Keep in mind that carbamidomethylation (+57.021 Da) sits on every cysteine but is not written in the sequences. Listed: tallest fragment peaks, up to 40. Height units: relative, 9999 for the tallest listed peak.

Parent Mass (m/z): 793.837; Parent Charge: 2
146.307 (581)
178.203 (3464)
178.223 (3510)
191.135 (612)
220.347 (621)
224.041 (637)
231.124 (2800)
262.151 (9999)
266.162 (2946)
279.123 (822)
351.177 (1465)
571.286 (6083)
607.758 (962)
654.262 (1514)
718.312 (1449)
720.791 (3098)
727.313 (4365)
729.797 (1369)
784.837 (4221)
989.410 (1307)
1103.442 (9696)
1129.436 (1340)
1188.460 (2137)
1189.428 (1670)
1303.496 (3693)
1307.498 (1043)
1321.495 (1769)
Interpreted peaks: 262.151 (y2 +SR), 571.286 (y5 +PPD), 989.410 (y8 +ECE), 1103.442 (y9 +N), 1321.495 (y10 +W[Dioxidation]), 729.797 (y11^2+ +H), 266.162 (b2 +KH), 727.313 (b5 +W[Dioxidation]NE), 1303.496 (y10-H2O), 720.791 (y11-H2O^2+), 1307.498 (b10-H2O), 654.262 (b10-H2O^2+), 784.837 (precursor-H2O^2+)
Candidates:
* KHW[Dioxidation]NECEPPDSR (90%)
Modified residues: dioxidation on W3
Molecular formula: C65H95N21O24S
Matched intensity: 70%
Backbone bonds with an ion: 7 of 11
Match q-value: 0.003
Stretches of unproven order: C6-E7, P8-D10, S11-R12

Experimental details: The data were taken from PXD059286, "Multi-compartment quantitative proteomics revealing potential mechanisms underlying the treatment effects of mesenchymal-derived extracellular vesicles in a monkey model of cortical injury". organism=Macaca mulatta. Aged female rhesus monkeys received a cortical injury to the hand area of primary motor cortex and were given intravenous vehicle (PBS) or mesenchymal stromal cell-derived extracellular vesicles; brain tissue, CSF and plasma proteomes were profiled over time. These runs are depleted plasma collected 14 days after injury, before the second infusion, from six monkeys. Experimental condition: material: depleted plasma; health: cortical injury of primary motor cortex; time: 14 days after injury (before second infusion). Protease for the digest: trypsin. Acquisition details: instrument Orbitrap Fusion Lumos, fragmentation HCD.